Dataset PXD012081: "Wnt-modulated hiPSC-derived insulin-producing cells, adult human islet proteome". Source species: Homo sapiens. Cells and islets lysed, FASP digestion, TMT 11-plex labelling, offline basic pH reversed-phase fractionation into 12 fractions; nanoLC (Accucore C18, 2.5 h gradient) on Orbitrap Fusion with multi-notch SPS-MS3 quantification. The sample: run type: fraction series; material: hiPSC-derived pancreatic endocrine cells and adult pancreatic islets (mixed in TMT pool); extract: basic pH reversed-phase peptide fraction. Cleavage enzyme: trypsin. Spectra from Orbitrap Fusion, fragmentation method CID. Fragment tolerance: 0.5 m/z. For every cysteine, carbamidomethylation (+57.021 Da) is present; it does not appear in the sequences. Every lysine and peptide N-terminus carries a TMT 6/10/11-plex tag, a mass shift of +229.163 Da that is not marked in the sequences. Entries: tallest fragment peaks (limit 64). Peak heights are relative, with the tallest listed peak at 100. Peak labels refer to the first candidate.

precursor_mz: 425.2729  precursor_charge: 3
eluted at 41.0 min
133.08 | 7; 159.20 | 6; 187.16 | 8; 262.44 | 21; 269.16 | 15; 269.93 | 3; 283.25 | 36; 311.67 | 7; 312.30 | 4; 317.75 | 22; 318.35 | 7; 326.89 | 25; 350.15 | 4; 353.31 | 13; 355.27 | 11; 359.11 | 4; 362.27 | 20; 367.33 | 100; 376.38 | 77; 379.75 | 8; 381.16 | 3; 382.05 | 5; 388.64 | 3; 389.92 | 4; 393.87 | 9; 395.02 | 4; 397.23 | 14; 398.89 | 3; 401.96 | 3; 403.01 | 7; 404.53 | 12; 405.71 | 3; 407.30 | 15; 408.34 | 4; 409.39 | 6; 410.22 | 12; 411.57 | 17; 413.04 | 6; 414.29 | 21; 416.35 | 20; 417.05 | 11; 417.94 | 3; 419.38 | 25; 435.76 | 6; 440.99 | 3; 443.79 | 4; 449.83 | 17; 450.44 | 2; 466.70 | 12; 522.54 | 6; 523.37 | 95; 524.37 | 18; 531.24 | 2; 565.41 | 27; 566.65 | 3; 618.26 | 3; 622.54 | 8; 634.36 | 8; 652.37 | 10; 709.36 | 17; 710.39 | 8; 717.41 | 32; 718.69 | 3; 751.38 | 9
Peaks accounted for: 376.38 [y1+ +K]; 523.37 [y2+ +F]; 262.44 [y2++]; 622.54 [y3+ +V]; 709.36 [y4+ +S]; 355.27 [y4++]; 367.33 [b1+ +H]; 565.41 [b3+ +VV]; 283.25 [b3++]; 652.37 [b4+ +S]; 326.89 [b4++]; 449.83 [b6++ +VF]; 317.75 [b4-H2O++]; 419.38 [precursor-H2O+++]; 524.37 [y2+ 13C]; 710.39 [y4+ 13C]
Proposed peptide: HVVSVFK, 99%
Formula: C55[13C]8H102N12[15N]2O13; Monoisotopic mass: 1272.7960 Da; Precursor mass error: +0.7 ppm; Explained intensity: 57%